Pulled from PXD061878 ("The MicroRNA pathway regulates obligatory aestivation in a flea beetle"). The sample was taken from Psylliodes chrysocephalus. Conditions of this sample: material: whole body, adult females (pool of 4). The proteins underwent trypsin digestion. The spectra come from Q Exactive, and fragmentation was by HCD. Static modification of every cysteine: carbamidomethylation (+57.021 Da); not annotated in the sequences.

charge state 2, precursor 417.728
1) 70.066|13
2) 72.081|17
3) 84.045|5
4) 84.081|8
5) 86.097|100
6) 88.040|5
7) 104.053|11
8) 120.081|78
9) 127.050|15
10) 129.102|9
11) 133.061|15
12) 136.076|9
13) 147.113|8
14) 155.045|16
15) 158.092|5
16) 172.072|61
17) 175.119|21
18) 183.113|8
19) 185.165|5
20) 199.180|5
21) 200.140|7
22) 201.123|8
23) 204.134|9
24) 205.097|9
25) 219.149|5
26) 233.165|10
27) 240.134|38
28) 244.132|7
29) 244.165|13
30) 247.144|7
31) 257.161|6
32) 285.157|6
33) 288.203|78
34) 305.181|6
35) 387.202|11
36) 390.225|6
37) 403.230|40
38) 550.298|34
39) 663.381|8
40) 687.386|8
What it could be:
#1 GNIFDLR: near certain, 98%
Modifications: none
Chemical formula: C37H59N11O11
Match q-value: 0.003
From protein: Ferric-chelate reductase 1 homolog (PSYICH_LOCUS2661, A0A9P0CKF4)
Location: 290-296
Residues the ladder does not order: G1-N2
Peak labels: 86.097: imm L/I, 288.203: y2, 120.081: imm F, 172.072: b2, 403.230: y3, 550.298: y4, 175.119: y1, 155.045: b2-NH3, 663.381: y5, 285.157: b3, 257.161: a3, 88.040: imm D, 158.092: y1-NH3